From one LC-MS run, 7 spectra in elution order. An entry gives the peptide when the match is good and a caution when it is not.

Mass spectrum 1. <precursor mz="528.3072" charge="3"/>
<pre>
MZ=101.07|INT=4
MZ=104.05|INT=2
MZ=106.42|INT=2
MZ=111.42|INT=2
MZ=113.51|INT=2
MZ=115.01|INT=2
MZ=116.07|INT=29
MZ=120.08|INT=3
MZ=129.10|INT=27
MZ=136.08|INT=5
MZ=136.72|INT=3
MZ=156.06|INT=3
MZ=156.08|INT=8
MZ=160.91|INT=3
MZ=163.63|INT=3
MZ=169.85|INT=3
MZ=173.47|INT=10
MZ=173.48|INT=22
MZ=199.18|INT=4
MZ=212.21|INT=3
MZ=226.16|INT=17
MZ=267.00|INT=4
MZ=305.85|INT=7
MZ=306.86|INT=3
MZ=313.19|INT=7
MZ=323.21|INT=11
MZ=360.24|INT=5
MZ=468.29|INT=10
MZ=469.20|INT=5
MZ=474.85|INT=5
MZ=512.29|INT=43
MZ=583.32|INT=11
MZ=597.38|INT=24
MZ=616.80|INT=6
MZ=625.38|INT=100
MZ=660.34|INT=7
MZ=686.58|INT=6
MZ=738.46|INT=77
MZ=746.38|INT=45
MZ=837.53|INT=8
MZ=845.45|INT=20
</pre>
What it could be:
1. RGAVGALLVYDIAKH [99%]
Monoisotopic mass: 1581.8991 Da
Mass error: +0.4 ppm
Cleavages seen: 7 of 14
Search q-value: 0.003
Peak annotations:
<pre>
MZ=101.07|INT=4 <unknown>
MZ=104.05|INT=2 <unknown>
MZ=106.42|INT=2 <unknown>
MZ=111.42|INT=2 <unknown>
MZ=113.51|INT=2 <unknown>
MZ=115.01|INT=2 <unknown>
MZ=116.07|INT=29 <unknown>
MZ=120.08|INT=3 <unknown>
MZ=129.10|INT=27 <unknown>
MZ=136.08|INT=5 <imm Y>
MZ=136.72|INT=3 <unknown>
MZ=156.06|INT=3 <unknown>
MZ=156.08|INT=8 <y1>
MZ=160.91|INT=3 <unknown>
MZ=163.63|INT=3 <unknown>
MZ=169.85|INT=3 <unknown>
MZ=173.47|INT=10 <unknown>
MZ=173.48|INT=22 <unknown>
MZ=199.18|INT=4 <unknown>
MZ=212.21|INT=3 <unknown>
MZ=226.16|INT=17 <unknown>
MZ=267.00|INT=4 <unknown>
MZ=305.85|INT=7 <unknown>
MZ=306.86|INT=3 <unknown>
MZ=313.19|INT=7 <b7^2>
MZ=323.21|INT=11 <unknown>
MZ=360.24|INT=5 <unknown>
MZ=468.29|INT=10 <y4>
MZ=469.20|INT=5 <unknown>
MZ=474.85|INT=5 <unknown>
MZ=512.29|INT=43 <b6>
MZ=583.32|INT=11 <y5>
MZ=597.38|INT=24 <a7>
MZ=616.80|INT=6 <unknown>
MZ=625.38|INT=100 <b7>
MZ=660.34|INT=7 <unknown>
MZ=686.58|INT=6 <unknown>
MZ=738.46|INT=77 <b8>
MZ=746.38|INT=45 <y6>
MZ=837.53|INT=8 <b9>
MZ=845.45|INT=20 <y7>
</pre>

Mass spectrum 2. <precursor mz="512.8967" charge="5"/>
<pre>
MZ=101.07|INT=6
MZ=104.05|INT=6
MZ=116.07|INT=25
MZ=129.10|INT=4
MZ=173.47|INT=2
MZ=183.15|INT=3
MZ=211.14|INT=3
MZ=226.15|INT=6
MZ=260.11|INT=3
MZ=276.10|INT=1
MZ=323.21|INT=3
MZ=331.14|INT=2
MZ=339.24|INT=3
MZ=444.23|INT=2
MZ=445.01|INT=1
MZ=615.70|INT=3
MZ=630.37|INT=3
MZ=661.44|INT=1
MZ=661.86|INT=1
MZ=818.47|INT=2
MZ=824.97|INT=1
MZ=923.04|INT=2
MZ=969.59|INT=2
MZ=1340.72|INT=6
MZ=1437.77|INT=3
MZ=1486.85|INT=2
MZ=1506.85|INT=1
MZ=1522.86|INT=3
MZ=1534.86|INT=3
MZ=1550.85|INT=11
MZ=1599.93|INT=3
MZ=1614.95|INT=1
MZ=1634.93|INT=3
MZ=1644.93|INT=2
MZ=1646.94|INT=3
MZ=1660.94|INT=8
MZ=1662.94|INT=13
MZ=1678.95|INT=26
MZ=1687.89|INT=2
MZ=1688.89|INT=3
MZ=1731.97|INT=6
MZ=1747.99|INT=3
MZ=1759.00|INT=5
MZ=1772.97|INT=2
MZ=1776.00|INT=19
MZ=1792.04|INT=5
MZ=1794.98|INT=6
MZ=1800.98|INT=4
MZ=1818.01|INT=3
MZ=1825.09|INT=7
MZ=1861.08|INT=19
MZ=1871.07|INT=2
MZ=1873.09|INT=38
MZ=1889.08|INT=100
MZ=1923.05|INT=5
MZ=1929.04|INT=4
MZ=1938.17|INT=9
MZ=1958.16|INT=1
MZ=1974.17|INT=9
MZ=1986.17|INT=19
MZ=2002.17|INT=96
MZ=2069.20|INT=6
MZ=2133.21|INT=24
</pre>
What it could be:
1. LPKPPKPVSKM(ox)RMATPLLMQALP [45%]
2. LPKPPKPVSKMRM(ox)ATPLLMQALP [40%]
The peaks do not settle the modification site.
Taxon: Homo sapiens
Peak annotations, assuming the first:
<pre>
MZ=101.07|INT=6 <imm Q>
MZ=104.05|INT=6 <imm M>
MZ=116.07|INT=25 <y1>
MZ=129.10|INT=4 <unknown>
MZ=173.47|INT=2 <unknown>
MZ=183.15|INT=3 <a2>
MZ=211.14|INT=3 <b2>
MZ=226.15|INT=6 <int. PK>
MZ=260.11|INT=3 <int. MQ>
MZ=276.10|INT=1 <unknown>
MZ=323.21|INT=3 <int. PKP>
MZ=331.14|INT=2 <int. MQA>
MZ=339.24|INT=3 <b3>
MZ=444.23|INT=2 <int. LMQA>
MZ=445.01|INT=1 <unknown>
MZ=615.70|INT=3 <unknown>
MZ=630.37|INT=3 <b17^3>
MZ=661.44|INT=1 <b6>
MZ=661.86|INT=1 <unknown>
MZ=818.47|INT=2 <unknown>
MZ=824.97|INT=1 <unknown>
MZ=923.04|INT=2 <unknown>
MZ=969.59|INT=2 <unknown>
MZ=1340.72|INT=6 <unknown>
MZ=1437.77|INT=3 <unknown>
MZ=1486.85|INT=2 <unknown>
MZ=1506.85|INT=1 <unknown>
MZ=1522.86|INT=3 <unknown>
MZ=1534.86|INT=3 <unknown>
MZ=1550.85|INT=11 <unknown>
MZ=1599.93|INT=3 <unknown>
MZ=1614.95|INT=1 <b15-CH4SO>
MZ=1634.93|INT=3 <unknown>
MZ=1644.93|INT=2 <unknown>
MZ=1646.94|INT=3 <unknown>
MZ=1660.94|INT=8 <b15-H2O>
MZ=1662.94|INT=13 <unknown>
MZ=1678.95|INT=26 <b15>
MZ=1687.89|INT=2 <unknown>
MZ=1688.89|INT=3 <unknown>
MZ=1731.97|INT=6 <unknown>
MZ=1747.99|INT=3 <unknown>
MZ=1759.00|INT=5 <unknown>
MZ=1772.97|INT=2 <unknown>
MZ=1776.00|INT=19 <b16>
MZ=1792.04|INT=5 <unknown>
MZ=1794.98|INT=6 <unknown>
MZ=1800.98|INT=4 <unknown>
MZ=1818.01|INT=3 <unknown>
MZ=1825.09|INT=7 <b17-CH4SO>
MZ=1861.08|INT=19 <a17>
MZ=1871.07|INT=2 <b17-H2O>
MZ=1873.09|INT=38 <unknown>
MZ=1889.08|INT=100 <b17>
MZ=1923.05|INT=5 <unknown>
MZ=1929.04|INT=4 <unknown>
MZ=1938.17|INT=9 <b18-CH4SO>
MZ=1958.16|INT=1 <unknown>
MZ=1974.17|INT=9 <a18>
MZ=1986.17|INT=19 <unknown>
MZ=2002.17|INT=96 <b18>
MZ=2069.20|INT=6 <b19-CH4SO>
MZ=2133.21|INT=24 <b19>
</pre>

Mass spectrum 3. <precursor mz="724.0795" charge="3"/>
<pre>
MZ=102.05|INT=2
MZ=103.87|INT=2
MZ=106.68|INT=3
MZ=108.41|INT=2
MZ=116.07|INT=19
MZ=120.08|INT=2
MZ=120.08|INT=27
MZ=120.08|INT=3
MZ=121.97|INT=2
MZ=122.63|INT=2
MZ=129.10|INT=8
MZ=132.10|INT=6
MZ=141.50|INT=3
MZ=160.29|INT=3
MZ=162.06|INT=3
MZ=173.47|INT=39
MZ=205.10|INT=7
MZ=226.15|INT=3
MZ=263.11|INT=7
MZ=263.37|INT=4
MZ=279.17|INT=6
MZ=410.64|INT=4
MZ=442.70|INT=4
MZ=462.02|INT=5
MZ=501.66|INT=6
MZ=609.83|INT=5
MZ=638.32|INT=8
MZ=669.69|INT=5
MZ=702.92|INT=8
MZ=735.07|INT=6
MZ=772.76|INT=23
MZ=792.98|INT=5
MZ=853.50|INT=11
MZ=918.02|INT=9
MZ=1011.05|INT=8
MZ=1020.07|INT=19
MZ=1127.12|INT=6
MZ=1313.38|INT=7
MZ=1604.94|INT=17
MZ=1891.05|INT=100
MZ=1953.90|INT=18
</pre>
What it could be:
1. KPARPVGIEKSLQLSTEGFI [90%]
Monoisotopic mass: 2169.2158 Da
Mass error: +0.4 ppm
Cleavages seen: 7 of 19
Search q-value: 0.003
Taxon: Homo sapiens
Peak annotations:
<pre>
MZ=102.05|INT=2 <imm E>
MZ=103.87|INT=2 <unknown>
MZ=106.68|INT=3 <unknown>
MZ=108.41|INT=2 <unknown>
MZ=116.07|INT=19 <unknown>
MZ=120.08|INT=2 <unknown>
MZ=120.08|INT=27 <imm F>
MZ=120.08|INT=3 <unknown>
MZ=121.97|INT=2 <unknown>
MZ=122.63|INT=2 <unknown>
MZ=129.10|INT=8 <unknown>
MZ=132.10|INT=6 <y1>
MZ=141.50|INT=3 <unknown>
MZ=160.29|INT=3 <unknown>
MZ=162.06|INT=3 <unknown>
MZ=173.47|INT=39 <unknown>
MZ=205.10|INT=7 <unknown>
MZ=226.15|INT=3 <b2>
MZ=263.11|INT=7 <unknown>
MZ=263.37|INT=4 <unknown>
MZ=279.17|INT=6 <y2>
MZ=410.64|INT=4 <unknown>
MZ=442.70|INT=4 <unknown>
MZ=462.02|INT=5 <unknown>
MZ=501.66|INT=6 <unknown>
MZ=609.83|INT=5 <unknown>
MZ=638.32|INT=8 <unknown>
MZ=669.69|INT=5 <unknown>
MZ=702.92|INT=8 <b13^2>
MZ=735.07|INT=6 <unknown>
MZ=772.76|INT=23 <unknown>
MZ=792.98|INT=5 <unknown>
MZ=853.50|INT=11 <b16^2>
MZ=918.02|INT=9 <b17^2>
MZ=1011.05|INT=8 <b19-H2O^2>
MZ=1020.07|INT=19 <b19^2>
MZ=1127.12|INT=6 <unknown>
MZ=1313.38|INT=7 <unknown>
MZ=1604.94|INT=17 <b15>
MZ=1891.05|INT=100 <unknown>
MZ=1953.90|INT=18 <unknown>
</pre>

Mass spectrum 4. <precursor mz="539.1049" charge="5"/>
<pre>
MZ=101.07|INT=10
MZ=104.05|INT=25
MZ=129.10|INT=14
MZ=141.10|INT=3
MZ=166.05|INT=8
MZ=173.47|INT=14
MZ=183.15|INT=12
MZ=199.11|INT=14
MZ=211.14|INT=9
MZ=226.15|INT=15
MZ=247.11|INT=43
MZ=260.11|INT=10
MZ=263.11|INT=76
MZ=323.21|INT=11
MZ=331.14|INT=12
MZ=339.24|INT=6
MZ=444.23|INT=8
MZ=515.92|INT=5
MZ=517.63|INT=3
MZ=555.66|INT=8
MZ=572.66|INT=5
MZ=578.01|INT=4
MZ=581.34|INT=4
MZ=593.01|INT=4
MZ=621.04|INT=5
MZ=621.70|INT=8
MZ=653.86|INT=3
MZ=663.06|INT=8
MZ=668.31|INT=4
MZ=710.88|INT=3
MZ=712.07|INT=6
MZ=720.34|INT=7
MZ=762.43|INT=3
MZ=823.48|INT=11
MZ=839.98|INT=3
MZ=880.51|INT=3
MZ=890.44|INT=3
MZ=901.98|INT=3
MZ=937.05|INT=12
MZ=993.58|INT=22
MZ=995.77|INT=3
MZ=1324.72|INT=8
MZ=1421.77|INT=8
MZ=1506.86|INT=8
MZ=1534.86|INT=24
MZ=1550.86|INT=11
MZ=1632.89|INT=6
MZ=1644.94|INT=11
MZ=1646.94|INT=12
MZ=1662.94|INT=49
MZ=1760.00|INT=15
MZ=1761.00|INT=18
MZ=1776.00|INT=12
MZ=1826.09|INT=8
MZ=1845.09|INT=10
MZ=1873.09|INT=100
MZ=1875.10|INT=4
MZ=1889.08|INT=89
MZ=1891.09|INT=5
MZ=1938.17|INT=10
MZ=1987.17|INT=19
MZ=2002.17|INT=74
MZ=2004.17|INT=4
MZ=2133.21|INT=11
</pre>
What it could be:
1. LPKPPKPVSKMRMATPLLMQALPM(ox) [65%]
2. LPKPPKPVSKMRMATPLLM(ox)QALPM [25%]
The peaks do not settle the modification site.
Taxon: Homo sapiens
Peak annotations, assuming the first:
<pre>
MZ=101.07|INT=10 <imm Q>
MZ=104.05|INT=25 <imm M>
MZ=129.10|INT=14 <unknown>
MZ=141.10|INT=3 <unknown>
MZ=166.05|INT=8 <y1>
MZ=173.47|INT=14 <unknown>
MZ=183.15|INT=12 <a2>
MZ=199.11|INT=14 <y2-CH4SO>
MZ=211.14|INT=9 <b2>
MZ=226.15|INT=15 <unknown>
MZ=247.11|INT=43 <unknown>
MZ=260.11|INT=10 <unknown>
MZ=263.11|INT=76 <y2>
MZ=323.21|INT=11 <int. PKP>
MZ=331.14|INT=12 <int. MQA>
MZ=339.24|INT=6 <b3>
MZ=444.23|INT=8 <int. LMQA>
MZ=515.92|INT=5 <unknown>
MZ=517.63|INT=3 <unknown>
MZ=555.66|INT=8 <unknown>
MZ=572.66|INT=5 <unknown>
MZ=578.01|INT=4 <unknown>
MZ=581.34|INT=4 <unknown>
MZ=593.01|INT=4 <unknown>
MZ=621.04|INT=5 <unknown>
MZ=621.70|INT=8 <unknown>
MZ=653.86|INT=3 <unknown>
MZ=663.06|INT=8 <unknown>
MZ=668.31|INT=4 <unknown>
MZ=710.88|INT=3 <unknown>
MZ=712.07|INT=6 <unknown>
MZ=720.34|INT=7 <unknown>
MZ=762.43|INT=3 <unknown>
MZ=823.48|INT=11 <unknown>
MZ=839.98|INT=3 <unknown>
MZ=880.51|INT=3 <b16^2>
MZ=890.44|INT=3 <unknown>
MZ=901.98|INT=3 <unknown>
MZ=937.05|INT=12 <b17^2>
MZ=993.58|INT=22 <b18^2>
MZ=995.77|INT=3 <unknown>
MZ=1324.72|INT=8 <unknown>
MZ=1421.77|INT=8 <unknown>
MZ=1506.86|INT=8 <unknown>
MZ=1534.86|INT=24 <unknown>
MZ=1550.86|INT=11 <unknown>
MZ=1632.89|INT=6 <unknown>
MZ=1644.94|INT=11 <b15-H2O>
MZ=1646.94|INT=12 <unknown>
MZ=1662.94|INT=49 <b15>
MZ=1760.00|INT=15 <b16>
MZ=1761.00|INT=18 <b16+i>
MZ=1776.00|INT=12 <unknown>
MZ=1826.09|INT=8 <unknown>
MZ=1845.09|INT=10 <a17>
MZ=1873.09|INT=100 <b17>
MZ=1875.10|INT=4 <unknown>
MZ=1889.08|INT=89 <unknown>
MZ=1891.09|INT=5 <unknown>
MZ=1938.17|INT=10 <unknown>
MZ=1987.17|INT=19 <unknown>
MZ=2002.17|INT=74 <unknown>
MZ=2004.17|INT=4 <unknown>
MZ=2133.21|INT=11 <unknown>
</pre>

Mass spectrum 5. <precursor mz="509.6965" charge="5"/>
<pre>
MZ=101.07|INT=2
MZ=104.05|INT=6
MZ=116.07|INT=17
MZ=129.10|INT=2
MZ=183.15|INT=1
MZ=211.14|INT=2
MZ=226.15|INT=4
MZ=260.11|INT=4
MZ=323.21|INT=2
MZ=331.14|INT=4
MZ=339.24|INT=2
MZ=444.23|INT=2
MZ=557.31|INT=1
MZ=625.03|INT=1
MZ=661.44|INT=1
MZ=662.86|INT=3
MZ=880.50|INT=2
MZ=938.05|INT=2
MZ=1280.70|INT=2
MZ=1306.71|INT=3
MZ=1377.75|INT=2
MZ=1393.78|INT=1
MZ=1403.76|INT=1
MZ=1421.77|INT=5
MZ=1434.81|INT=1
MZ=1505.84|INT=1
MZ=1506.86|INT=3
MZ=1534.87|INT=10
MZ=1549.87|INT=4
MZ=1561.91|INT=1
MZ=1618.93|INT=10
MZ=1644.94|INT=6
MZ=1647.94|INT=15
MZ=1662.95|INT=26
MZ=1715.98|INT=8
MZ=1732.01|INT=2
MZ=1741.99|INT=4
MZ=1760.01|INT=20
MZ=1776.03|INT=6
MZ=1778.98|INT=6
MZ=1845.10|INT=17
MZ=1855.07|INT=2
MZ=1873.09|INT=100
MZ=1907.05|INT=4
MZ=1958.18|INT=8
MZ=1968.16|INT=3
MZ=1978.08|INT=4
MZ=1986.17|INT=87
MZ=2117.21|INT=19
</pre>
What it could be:
1. LPKPPKPVSKMRMATPLLMQALP [90%]
Monoisotopic mass: 2543.4518 Da
Mass error: -2.2 ppm
Cleavages seen: 10 of 22
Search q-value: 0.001
Taxon: Homo sapiens
Peak annotations:
<pre>
MZ=101.07|INT=2 <unknown>
MZ=104.05|INT=6 <imm M>
MZ=116.07|INT=17 <y1>
MZ=129.10|INT=2 <unknown>
MZ=183.15|INT=1 <a2>
MZ=211.14|INT=2 <b2>
MZ=226.15|INT=4 <int. PK>
MZ=260.11|INT=4 <int. MQ>
MZ=323.21|INT=2 <int. PKP>
MZ=331.14|INT=4 <int. MQA>
MZ=339.24|INT=2 <b3>
MZ=444.23|INT=2 <int. LMQA>
MZ=557.31|INT=1 <unknown>
MZ=625.03|INT=1 <b17^3>
MZ=661.44|INT=1 <b6>
MZ=662.86|INT=3 <y12-NH3^2>
MZ=880.50|INT=2 <b16^2>
MZ=938.05|INT=2 <unknown>
MZ=1280.70|INT=2 <unknown>
MZ=1306.71|INT=3 <unknown>
MZ=1377.75|INT=2 <unknown>
MZ=1393.78|INT=1 <unknown>
MZ=1403.76|INT=1 <unknown>
MZ=1421.77|INT=5 <unknown>
MZ=1434.81|INT=1 <unknown>
MZ=1505.84|INT=1 <unknown>
MZ=1506.86|INT=3 <unknown>
MZ=1534.87|INT=10 <unknown>
MZ=1549.87|INT=4 <unknown>
MZ=1561.91|INT=1 <b14>
MZ=1618.93|INT=10 <unknown>
MZ=1644.94|INT=6 <b15-H2O>
MZ=1647.94|INT=15 <unknown>
MZ=1662.95|INT=26 <b15>
MZ=1715.98|INT=8 <unknown>
MZ=1732.01|INT=2 <a16>
MZ=1741.99|INT=4 <b16-H2O>
MZ=1760.01|INT=20 <b16>
MZ=1776.03|INT=6 <unknown>
MZ=1778.98|INT=6 <unknown>
MZ=1845.10|INT=17 <a17>
MZ=1855.07|INT=2 <b17-H2O>
MZ=1873.09|INT=100 <b17>
MZ=1907.05|INT=4 <unknown>
MZ=1958.18|INT=8 <a18>
MZ=1968.16|INT=3 <b18-H2O>
MZ=1978.08|INT=4 <unknown>
MZ=1986.17|INT=87 <b18>
MZ=2117.21|INT=19 <b19>
</pre>

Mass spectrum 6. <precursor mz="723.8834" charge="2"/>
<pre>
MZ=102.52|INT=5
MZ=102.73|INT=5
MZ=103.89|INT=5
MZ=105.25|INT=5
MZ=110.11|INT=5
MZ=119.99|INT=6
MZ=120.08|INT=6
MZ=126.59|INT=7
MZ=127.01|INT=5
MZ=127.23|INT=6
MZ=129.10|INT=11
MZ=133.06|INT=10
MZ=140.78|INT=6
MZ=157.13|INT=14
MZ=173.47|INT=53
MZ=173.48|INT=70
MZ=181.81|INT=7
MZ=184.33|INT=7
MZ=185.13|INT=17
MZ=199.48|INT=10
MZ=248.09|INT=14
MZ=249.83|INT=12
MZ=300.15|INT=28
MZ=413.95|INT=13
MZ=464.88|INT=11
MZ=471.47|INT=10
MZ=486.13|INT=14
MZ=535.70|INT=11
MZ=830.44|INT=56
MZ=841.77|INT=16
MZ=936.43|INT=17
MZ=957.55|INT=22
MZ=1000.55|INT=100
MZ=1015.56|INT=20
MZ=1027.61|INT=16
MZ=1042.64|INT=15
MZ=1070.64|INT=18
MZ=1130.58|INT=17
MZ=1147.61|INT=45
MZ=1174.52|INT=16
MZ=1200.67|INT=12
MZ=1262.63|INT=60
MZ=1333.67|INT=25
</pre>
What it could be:
1. IADFGLARLIEDN [99%]
Monoisotopic mass: 1445.7514 Da
Mass error: +0.6 ppm
Cleavages seen: 9 of 12
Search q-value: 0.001
Peak annotations:
<pre>
MZ=102.52|INT=5 <unknown>
MZ=102.73|INT=5 <unknown>
MZ=103.89|INT=5 <unknown>
MZ=105.25|INT=5 <unknown>
MZ=110.11|INT=5 <unknown>
MZ=119.99|INT=6 <unknown>
MZ=120.08|INT=6 <imm F>
MZ=126.59|INT=7 <unknown>
MZ=127.01|INT=5 <unknown>
MZ=127.23|INT=6 <unknown>
MZ=129.10|INT=11 <unknown>
MZ=133.06|INT=10 <y1>
MZ=140.78|INT=6 <unknown>
MZ=157.13|INT=14 <a2>
MZ=173.47|INT=53 <unknown>
MZ=173.48|INT=70 <unknown>
MZ=181.81|INT=7 <unknown>
MZ=184.33|INT=7 <unknown>
MZ=185.13|INT=17 <b2>
MZ=199.48|INT=10 <unknown>
MZ=248.09|INT=14 <y2>
MZ=249.83|INT=12 <unknown>
MZ=300.15|INT=28 <b3>
MZ=413.95|INT=13 <unknown>
MZ=464.88|INT=11 <unknown>
MZ=471.47|INT=10 <unknown>
MZ=486.13|INT=14 <unknown>
MZ=535.70|INT=11 <unknown>
MZ=830.44|INT=56 <y7>
MZ=841.77|INT=16 <unknown>
MZ=936.43|INT=17 <unknown>
MZ=957.55|INT=22 <b9>
MZ=1000.55|INT=100 <y9>
MZ=1015.56|INT=20 <unknown>
MZ=1027.61|INT=16 <unknown>
MZ=1042.64|INT=15 <a10>
MZ=1070.64|INT=18 <b10>
MZ=1130.58|INT=17 <y10-NH3>
MZ=1147.61|INT=45 <y10>
MZ=1174.52|INT=16 <unknown>
MZ=1200.67|INT=12 <unknown>
MZ=1262.63|INT=60 <y11>
MZ=1333.67|INT=25 <y12>
</pre>

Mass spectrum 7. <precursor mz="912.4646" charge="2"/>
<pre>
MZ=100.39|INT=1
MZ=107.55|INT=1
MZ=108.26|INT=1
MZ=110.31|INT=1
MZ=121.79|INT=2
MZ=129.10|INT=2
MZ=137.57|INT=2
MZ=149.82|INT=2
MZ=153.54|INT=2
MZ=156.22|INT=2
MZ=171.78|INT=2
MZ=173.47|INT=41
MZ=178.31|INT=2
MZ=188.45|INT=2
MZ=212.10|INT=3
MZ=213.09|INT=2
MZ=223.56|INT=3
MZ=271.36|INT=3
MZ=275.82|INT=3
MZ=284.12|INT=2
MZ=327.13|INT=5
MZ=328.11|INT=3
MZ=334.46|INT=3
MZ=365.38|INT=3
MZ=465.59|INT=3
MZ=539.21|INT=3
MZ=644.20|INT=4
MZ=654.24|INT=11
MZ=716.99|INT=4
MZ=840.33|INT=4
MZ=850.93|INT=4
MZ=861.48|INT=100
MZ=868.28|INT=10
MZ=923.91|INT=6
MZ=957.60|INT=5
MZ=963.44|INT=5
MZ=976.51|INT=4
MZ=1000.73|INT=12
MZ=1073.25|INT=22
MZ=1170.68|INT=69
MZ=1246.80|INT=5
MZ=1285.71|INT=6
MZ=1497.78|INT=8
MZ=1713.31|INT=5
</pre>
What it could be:
1. DPNPDDPLVPEIARIY [90%]
Monoisotopic mass: 1822.9101 Da
Mass error: +2.5 ppm
Cleavages seen: 5 of 15
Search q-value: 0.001
Peak annotations:
<pre>
MZ=100.39|INT=1 <unknown>
MZ=107.55|INT=1 <unknown>
MZ=108.26|INT=1 <unknown>
MZ=110.31|INT=1 <unknown>
MZ=121.79|INT=2 <unknown>
MZ=129.10|INT=2 <unknown>
MZ=137.57|INT=2 <unknown>
MZ=149.82|INT=2 <unknown>
MZ=153.54|INT=2 <unknown>
MZ=156.22|INT=2 <unknown>
MZ=171.78|INT=2 <unknown>
MZ=173.47|INT=41 <unknown>
MZ=178.31|INT=2 <unknown>
MZ=188.45|INT=2 <unknown>
MZ=212.10|INT=3 <int. PN>
MZ=213.09|INT=2 <b2>
MZ=223.56|INT=3 <unknown>
MZ=271.36|INT=3 <unknown>
MZ=275.82|INT=3 <unknown>
MZ=284.12|INT=2 <unknown>
MZ=327.13|INT=5 <b3>
MZ=328.11|INT=3 <int. PDD>
MZ=334.46|INT=3 <unknown>
MZ=365.38|INT=3 <unknown>
MZ=465.59|INT=3 <unknown>
MZ=539.21|INT=3 <b5>
MZ=644.20|INT=4 <unknown>
MZ=654.24|INT=11 <b6>
MZ=716.99|INT=4 <unknown>
MZ=840.33|INT=4 <unknown>
MZ=850.93|INT=4 <unknown>
MZ=861.48|INT=100 <y7>
MZ=868.28|INT=10 <unknown>
MZ=923.91|INT=6 <unknown>
MZ=957.60|INT=5 <unknown>
MZ=963.44|INT=5 <b9>
MZ=976.51|INT=4 <unknown>
MZ=1000.73|INT=12 <unknown>
MZ=1073.25|INT=22 <unknown>
MZ=1170.68|INT=69 <y10>
MZ=1246.80|INT=5 <unknown>
MZ=1285.71|INT=6 <y11>
MZ=1497.78|INT=8 <y13>
MZ=1713.31|INT=5 <unknown>
</pre>

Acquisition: The sample is from Homo sapiens. Experimental condition: material: B lymphoblastoid cells (EBV-transformed), HLA-DQ8 immunopurified peptides; extract: anti-HLA-DQ immunoaffinity, acid elution. These are peptides measured without any protease digest. Data were collected on Orbitrap Fusion.